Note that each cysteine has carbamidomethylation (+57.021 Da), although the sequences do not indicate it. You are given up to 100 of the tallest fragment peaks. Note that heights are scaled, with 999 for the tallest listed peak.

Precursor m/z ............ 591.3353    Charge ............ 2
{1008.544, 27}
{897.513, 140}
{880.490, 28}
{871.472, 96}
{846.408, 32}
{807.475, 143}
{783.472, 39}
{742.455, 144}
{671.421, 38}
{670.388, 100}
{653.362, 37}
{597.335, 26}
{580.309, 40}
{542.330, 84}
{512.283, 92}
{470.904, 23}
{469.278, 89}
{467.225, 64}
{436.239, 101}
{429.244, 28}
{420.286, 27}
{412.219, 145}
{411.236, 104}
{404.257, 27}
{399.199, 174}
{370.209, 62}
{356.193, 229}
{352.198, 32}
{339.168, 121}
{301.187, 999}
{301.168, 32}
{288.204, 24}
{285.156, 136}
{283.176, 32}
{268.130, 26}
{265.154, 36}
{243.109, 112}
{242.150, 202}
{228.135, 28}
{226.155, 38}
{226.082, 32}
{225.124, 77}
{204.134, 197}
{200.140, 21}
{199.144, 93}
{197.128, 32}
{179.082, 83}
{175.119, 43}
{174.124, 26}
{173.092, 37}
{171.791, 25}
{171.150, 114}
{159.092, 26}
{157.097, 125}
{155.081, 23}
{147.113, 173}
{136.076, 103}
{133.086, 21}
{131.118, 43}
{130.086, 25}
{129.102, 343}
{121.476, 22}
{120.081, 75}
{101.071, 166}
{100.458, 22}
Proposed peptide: (+43.01)-LQNLQLQPGK - 90%
Elemental formula: C51H88N16O16
Matched intensity: 68%
Bond coverage: 9 of 9
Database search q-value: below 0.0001
Neutral mass: 1180.656 Da
Order not fixed by the main ion series: none
Explained peaks: 147.11 y1 +K | 204.13 y2 +G | 301.19 y3 +P | 429.24 y4 +Q | 542.33 y5 +L | 670.39 y6 +Q | 783.47 y7 +L | 897.51 y8 +N | 157.10 b1 +(+43.01)-L | 285.16 b2 +Q | 399.20 b3 +N | 512.28 b4 +L | 130.09 y1-NH3 | 283.18 y3-H2O | 411.24 y4-H2O | 412.22 y4-NH3 | 653.36 y6-NH3 | 880.49 y8-NH3 | 1008.54 y9-NH3 | 268.13 b2-NH3 | 129.10 a1 | 155.08 PG internal | 200.14 NL-CO internal | 228.14 NL internal | 242.15 LQ internal | 243.11 QN internal | 356.19 QNL internal | 370.21 QLQ internal | 469.28 NLQL internal | 101.07 Imm-Q

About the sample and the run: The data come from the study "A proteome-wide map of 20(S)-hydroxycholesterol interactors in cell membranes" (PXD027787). Sample source (organism): Mus musculus. The sample: strain: NIH3T3; material: cell lysate; extract: biotinylated 20(S)-hydroxycholesterol probe pulldown. The proteins had been digested by trypsin. Fragmentation technique: HCD.